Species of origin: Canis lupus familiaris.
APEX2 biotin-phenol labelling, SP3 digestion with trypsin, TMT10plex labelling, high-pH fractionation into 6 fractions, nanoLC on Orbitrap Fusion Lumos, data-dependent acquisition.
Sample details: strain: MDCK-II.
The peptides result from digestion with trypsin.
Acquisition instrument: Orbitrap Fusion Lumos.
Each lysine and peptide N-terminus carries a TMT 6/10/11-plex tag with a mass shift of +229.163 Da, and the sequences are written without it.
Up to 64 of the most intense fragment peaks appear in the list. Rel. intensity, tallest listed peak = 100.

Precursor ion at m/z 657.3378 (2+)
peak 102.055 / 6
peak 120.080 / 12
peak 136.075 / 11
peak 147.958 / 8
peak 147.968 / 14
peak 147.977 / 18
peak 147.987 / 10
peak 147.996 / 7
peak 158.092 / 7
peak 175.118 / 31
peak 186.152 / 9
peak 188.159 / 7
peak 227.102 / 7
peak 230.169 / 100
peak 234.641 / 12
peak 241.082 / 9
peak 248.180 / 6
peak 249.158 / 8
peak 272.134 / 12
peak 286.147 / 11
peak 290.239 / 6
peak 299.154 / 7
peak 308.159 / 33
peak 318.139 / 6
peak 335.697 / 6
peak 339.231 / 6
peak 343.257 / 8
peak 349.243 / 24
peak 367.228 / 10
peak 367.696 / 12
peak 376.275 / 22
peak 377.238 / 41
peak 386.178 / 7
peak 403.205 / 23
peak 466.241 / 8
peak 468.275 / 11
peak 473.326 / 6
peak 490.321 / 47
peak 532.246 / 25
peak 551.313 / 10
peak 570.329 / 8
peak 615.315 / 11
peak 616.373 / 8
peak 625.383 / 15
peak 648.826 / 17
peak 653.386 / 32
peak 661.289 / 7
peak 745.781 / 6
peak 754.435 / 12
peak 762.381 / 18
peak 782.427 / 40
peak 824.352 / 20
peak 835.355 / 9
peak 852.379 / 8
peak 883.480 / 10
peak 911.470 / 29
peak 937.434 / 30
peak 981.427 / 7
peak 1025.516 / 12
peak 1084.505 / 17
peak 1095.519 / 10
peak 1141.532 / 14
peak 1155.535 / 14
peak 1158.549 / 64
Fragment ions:
102.055 → imm E
120.080 → imm F
136.075 → imm Y
158.092 → y1-NH3
175.118 → y1
230.169 → whole tag
272.134 → y2-NH3
349.243 → a1
377.238 → b1
386.178 → y3-NH3
403.205 → y3
490.321 → b2
532.246 → y4
648.826 → precursor-NH3 2+
653.386 → b3
661.289 → y5
754.435 → a4
782.427 → b4
824.352 → y6
883.480 → a5
911.470 → b5
937.434 → y7
1025.516 → b6
Match: FLYEENNR
How sure: high
Formula: C56[13C]4H89N14[15N]O18
Calculated mass: 1312.6615 Da
Mass error: -0.3 ppm
Observed mass: 1312.661 Da
Order taken from the database: none